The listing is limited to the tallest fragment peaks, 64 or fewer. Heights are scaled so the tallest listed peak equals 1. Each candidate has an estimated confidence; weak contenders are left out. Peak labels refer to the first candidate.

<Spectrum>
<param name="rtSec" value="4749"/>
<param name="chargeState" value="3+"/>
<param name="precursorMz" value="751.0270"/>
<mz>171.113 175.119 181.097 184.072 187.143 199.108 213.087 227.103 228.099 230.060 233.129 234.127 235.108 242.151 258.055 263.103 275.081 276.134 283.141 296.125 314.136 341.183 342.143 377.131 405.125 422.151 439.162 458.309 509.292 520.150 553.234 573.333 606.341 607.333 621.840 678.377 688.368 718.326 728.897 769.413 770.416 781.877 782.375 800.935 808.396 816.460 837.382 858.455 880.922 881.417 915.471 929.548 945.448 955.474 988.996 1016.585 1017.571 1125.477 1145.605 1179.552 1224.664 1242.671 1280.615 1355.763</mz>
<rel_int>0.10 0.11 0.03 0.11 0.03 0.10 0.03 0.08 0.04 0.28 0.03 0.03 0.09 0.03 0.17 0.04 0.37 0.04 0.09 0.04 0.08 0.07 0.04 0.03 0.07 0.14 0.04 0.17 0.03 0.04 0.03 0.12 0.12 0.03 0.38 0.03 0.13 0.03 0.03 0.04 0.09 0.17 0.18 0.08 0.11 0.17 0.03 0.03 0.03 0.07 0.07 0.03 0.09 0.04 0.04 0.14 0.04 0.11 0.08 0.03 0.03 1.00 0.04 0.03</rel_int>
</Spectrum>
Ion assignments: y1 +R (175.119), y4 +AVI (458.309), y5 +D (573.333), y6 +D (688.368), y7 +K (816.460), y8 +I (929.548), y9 +S (1016.585), y10 +E (1145.605), y11 +P (1242.671), y11 2+ (621.840), y12 +I (1355.763), y12 2+ (678.377), y13 2+ +T (728.897), y15 2+ +GS (800.935), y17 2+ +DN (915.471), y18 2+ +F (988.996), b2 +C[Carbamidomethyl]N (275.081), b3 +F (422.151), y11-H2O (1224.664), b2-NH3 (258.055), b3-NH3 (405.125), b4-NH3 (520.150), int. AV (171.113), int. PE-CO (199.108), int. PE (227.103), int. FD-CO (235.108), int. FD (263.103), int. PES-H2O (296.125), int. PES (314.136)
Match: C[Carbamidomethyl]NFDNGSTIPESIKDDAVIR
Estimated confidence: near certain, 99%
Next best: none found
Mods: carbamidomethylation on C1; Elemental formula: C94H151N27O35S; Calculated monoisotopic mass: 2250.0587 Da; Backbone bonds with an ion: 14 of 19; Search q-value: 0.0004; From protein: WSC domain-containing protein (THAPSDRAFT_25912, B8CGR0); Protein positions: 95-114

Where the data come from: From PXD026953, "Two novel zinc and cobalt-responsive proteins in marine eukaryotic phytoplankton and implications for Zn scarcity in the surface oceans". Experimental condition: organism: Thalassiosira pseudonana; strain: CCMP1335; material: whole cells; treatment: cobalt added (no zinc); time: log phase; medium: EDTA-buffered trace metal seawater medium. The sample was digested using trypsin. The measurements were made on Q Exactive.